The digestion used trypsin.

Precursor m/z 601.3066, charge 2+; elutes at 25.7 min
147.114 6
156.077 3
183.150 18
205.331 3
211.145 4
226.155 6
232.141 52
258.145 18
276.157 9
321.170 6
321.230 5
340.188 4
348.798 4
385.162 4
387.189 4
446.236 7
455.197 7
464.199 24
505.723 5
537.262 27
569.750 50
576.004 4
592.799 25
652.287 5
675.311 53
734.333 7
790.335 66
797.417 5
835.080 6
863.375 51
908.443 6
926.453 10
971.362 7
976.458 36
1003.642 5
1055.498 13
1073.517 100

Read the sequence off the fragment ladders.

Neutral mass 1200.599 Da (precursor m/z 601.3066, 2+).

The y series is read from the C-terminus and starts from water plus a proton (19.018):
y1 147.114: +128.096 = K
y2 276.157: +129.043 = E
y? 734.333: +458.176 = residues not identified by this step
y? 863.375: +129.042 = E
y? 976.458: +113.083 = L/I
y? 1073.517: +97.059 = P
The last y ion falls 128.09 short of MH+, which corresponds to K

With a proton (1.007) as the starting point, the b ladder from the N-terminus reads:
b2 226.155: +225.148 = a gap that fits K + P (order open)
b? 797.417: +571.262 = residues not identified by this step
b? 926.453: +129.036 = E
b? 1055.498: +129.045 = E
Whole peptide (MH+, less water) minus the last b ion: 128.10 = K

From b 797.417, y 734.333 and the neutral mass: 329.14 = residues not identified by this step

Partial sequence: KPLE{329.14}EEK. L = Leu or Ile.

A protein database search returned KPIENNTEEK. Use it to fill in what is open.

NNT accounts for the 329.14 gap (calc. 329.134).
Total: 1200.599 Da calculated, 1200.599 Da from the precursor.

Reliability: secure, 99%
Fragment annotation: 147.114 -> y1, 183.150 -> int PI-CO, 211.145 -> int PI, 226.155 -> b2, 258.145 -> y2-H2O, 276.157 -> y2, 321.230 -> b3-H2O, 340.188 -> int PIE, 387.189 -> y3-H2O, 537.262 -> y9++, 592.799 -> parent-NH3++, 734.333 -> y6, 797.417 -> b7, 863.375 -> y7, 908.443 -> b8-H2O, 926.453 -> b8, 976.458 -> y8, 1055.498 -> b9, 1073.517 -> y9